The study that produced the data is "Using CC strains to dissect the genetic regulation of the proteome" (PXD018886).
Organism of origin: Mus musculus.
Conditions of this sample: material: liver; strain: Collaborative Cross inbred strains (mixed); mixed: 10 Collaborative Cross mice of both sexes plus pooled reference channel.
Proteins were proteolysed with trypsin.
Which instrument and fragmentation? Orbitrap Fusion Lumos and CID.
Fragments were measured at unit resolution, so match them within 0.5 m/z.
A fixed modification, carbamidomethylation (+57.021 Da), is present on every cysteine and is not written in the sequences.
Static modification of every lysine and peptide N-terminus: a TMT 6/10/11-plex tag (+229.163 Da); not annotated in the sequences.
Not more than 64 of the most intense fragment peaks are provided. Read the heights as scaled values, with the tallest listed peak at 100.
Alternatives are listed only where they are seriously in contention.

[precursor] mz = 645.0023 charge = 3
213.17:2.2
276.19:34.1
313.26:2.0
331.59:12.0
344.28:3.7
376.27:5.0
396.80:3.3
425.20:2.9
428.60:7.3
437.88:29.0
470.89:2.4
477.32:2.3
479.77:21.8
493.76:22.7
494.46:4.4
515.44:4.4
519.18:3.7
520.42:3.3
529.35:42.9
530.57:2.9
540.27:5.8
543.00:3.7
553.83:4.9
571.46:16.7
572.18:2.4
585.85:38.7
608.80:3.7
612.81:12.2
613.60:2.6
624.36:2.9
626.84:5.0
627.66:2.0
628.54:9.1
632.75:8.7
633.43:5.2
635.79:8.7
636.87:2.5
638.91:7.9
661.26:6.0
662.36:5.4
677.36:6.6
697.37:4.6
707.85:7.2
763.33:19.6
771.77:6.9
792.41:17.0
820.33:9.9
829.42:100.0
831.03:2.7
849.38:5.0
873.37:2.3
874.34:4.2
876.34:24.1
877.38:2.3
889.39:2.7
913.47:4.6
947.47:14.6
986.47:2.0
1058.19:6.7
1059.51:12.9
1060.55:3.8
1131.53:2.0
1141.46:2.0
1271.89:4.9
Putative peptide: NPVHN[Deamidated]GHALLMQDTR
Conf.: 0.99
Mods: deamidation on N5
Calculated monoisotopic mass: 1931.9839 Da
Precursor error: +0.6 ppm
Bonds covered: 10 of 14
Protein: Bifunctional 3'-phosphoadenosine 5'-phosphosulfate synthase 2 (Papss2, O88428)
Location: 418-432
Observed mass: 1931.985 Da
Stretches of unproven order: P2-V3, L10-M11, Q12-D13, T14-R15
Peak labels:
- 276.19: y_2+
- 344.28: b_1+
- 396.80: b_5++
- 425.20: b_6++
- 493.76: b_7++
- 519.18: y_4+
- 529.35: b_8++
- 540.27: b_3+
- 543.00: y_9++
- 571.46: y_10++
- 585.85: b_9++
- 628.54: y_11++
- 677.36: b_4+
- 697.37: y_12++
- 707.85: b_11++
- 763.33: y_6+
- 792.41: b_5+
- 820.33: b_13-H2O++
- 829.42: b_13++
- 849.38: b_6+
- 876.34: y_7+
- 877.38: y_7+ M+1
- 947.47: y_8+
- 986.47: b_7+
- 1141.46: y_10+